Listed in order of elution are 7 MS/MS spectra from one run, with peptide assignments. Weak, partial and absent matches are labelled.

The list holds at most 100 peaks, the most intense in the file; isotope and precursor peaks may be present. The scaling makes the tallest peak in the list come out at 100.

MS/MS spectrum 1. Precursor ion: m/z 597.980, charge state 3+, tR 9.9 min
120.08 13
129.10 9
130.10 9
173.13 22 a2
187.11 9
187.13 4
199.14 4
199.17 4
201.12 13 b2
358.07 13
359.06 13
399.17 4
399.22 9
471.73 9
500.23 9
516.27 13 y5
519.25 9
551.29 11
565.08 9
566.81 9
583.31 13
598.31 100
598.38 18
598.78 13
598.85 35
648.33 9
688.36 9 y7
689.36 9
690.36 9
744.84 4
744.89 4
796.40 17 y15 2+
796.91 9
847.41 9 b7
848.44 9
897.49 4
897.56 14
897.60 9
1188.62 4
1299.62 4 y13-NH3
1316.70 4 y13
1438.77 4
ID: TVFQKENGTVTAPNASK (confidence 90%)
Share of listed intensity explained: 18%
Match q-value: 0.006

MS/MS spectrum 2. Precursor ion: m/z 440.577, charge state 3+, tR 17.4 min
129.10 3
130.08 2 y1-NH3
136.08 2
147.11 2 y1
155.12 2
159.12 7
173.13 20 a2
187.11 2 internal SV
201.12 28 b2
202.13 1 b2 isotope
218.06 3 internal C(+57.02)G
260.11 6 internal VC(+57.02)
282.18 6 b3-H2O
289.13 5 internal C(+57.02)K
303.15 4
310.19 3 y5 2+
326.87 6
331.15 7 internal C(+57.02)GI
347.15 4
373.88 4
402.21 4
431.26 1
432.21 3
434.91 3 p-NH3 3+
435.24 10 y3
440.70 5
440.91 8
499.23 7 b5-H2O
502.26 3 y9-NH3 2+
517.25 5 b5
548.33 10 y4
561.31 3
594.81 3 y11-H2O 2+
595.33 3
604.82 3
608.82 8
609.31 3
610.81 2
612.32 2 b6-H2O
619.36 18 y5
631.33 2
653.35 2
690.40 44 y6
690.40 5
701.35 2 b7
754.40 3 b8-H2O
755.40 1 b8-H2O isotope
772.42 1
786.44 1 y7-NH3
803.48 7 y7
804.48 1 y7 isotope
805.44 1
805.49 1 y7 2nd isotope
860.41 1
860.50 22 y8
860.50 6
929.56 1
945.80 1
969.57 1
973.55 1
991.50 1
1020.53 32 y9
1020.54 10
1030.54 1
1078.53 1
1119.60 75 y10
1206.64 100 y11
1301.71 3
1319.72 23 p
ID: LSVC(+57.02)GIAAIC(+57.02)KK (confidence 99%)
Share of listed intensity explained: 80%
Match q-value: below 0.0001

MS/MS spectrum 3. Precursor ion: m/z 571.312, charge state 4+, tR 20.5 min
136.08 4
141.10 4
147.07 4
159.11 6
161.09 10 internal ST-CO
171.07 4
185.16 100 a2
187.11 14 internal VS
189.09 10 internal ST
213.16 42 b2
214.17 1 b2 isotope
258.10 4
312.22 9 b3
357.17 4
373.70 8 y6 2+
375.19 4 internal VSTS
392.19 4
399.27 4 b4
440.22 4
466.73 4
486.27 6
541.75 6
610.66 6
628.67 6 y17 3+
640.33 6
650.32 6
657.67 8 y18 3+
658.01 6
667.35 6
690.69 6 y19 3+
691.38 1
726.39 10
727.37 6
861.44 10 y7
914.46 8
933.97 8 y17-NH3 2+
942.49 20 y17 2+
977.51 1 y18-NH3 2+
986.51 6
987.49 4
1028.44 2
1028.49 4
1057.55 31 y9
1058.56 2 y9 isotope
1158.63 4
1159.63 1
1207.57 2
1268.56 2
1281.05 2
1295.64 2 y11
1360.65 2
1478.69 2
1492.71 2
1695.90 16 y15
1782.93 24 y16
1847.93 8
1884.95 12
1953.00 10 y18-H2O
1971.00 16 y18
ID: VIVSTSSSLLHTPVDLDNEKK (confidence 90%)
Share of listed intensity explained: 69%
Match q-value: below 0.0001

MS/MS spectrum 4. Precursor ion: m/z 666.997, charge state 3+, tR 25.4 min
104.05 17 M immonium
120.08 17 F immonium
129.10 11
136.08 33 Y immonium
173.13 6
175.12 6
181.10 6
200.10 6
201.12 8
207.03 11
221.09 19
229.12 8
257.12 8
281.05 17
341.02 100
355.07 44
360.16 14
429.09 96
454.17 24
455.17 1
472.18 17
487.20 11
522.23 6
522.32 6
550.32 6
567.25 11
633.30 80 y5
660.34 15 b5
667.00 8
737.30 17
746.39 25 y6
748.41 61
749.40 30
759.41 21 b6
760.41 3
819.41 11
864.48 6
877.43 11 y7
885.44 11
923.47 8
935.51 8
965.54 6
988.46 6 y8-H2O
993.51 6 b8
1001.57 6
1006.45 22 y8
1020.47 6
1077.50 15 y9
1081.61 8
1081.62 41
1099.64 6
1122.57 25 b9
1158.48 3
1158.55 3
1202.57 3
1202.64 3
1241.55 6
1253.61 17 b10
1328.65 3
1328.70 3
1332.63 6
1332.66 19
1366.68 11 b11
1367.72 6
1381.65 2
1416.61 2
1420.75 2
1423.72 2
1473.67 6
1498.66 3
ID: LREFNVYAEMLPC(+57.02)TQK (confidence 90%)
Share of listed intensity explained: 30%
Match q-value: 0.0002

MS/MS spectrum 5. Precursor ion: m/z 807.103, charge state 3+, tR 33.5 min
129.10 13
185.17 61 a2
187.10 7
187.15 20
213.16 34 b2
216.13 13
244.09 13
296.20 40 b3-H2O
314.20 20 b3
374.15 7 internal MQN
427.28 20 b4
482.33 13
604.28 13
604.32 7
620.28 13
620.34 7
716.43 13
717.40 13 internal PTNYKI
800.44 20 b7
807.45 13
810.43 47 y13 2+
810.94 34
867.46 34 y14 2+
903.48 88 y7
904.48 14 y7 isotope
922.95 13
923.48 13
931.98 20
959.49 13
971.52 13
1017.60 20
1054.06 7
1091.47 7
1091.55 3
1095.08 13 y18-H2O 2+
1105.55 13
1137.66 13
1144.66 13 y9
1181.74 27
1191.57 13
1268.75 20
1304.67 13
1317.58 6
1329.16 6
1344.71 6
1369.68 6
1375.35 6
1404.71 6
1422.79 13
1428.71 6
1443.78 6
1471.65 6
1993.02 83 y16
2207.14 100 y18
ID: IVTIMQNPTNYKIPAWFLNR (confidence 90%)
Share of listed intensity explained: 57%
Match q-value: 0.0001

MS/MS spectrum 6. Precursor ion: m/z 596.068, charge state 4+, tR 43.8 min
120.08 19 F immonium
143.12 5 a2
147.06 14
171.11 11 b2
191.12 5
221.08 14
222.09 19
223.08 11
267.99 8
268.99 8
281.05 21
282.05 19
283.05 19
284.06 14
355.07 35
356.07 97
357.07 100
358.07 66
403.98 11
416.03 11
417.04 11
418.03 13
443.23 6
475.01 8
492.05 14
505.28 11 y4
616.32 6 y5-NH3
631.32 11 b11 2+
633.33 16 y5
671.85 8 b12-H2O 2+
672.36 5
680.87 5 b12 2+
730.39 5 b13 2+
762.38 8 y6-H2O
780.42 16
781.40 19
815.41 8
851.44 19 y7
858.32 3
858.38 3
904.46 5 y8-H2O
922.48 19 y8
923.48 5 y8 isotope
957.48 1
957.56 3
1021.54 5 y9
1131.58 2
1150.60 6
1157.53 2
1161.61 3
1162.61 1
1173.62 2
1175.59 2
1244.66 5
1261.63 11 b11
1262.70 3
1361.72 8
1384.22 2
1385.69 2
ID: AVQYLNEIKDSVVAAFQWATK (confidence 90%)
Share of listed intensity explained: 22%
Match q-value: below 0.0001

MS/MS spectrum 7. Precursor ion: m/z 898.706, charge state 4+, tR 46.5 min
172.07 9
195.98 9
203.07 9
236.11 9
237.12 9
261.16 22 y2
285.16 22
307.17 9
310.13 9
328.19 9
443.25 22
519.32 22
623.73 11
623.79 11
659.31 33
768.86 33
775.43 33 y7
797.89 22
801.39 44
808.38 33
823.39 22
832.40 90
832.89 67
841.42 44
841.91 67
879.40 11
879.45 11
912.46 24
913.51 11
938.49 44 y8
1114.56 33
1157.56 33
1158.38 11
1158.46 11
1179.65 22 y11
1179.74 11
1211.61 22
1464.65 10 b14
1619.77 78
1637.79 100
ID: QDFAEATSEPGLAFAFGKFDGILGLAYNTISVNK (confidence 60%)

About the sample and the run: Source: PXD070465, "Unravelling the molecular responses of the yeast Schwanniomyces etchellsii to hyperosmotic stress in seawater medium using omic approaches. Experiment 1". The sample: organism: Schwanniomyces etchellsii; strain: CECT 11406; material: yeast cells. Digestion of the proteins employed trypsin. What were the spectra measured on? TripleTOF 6600+.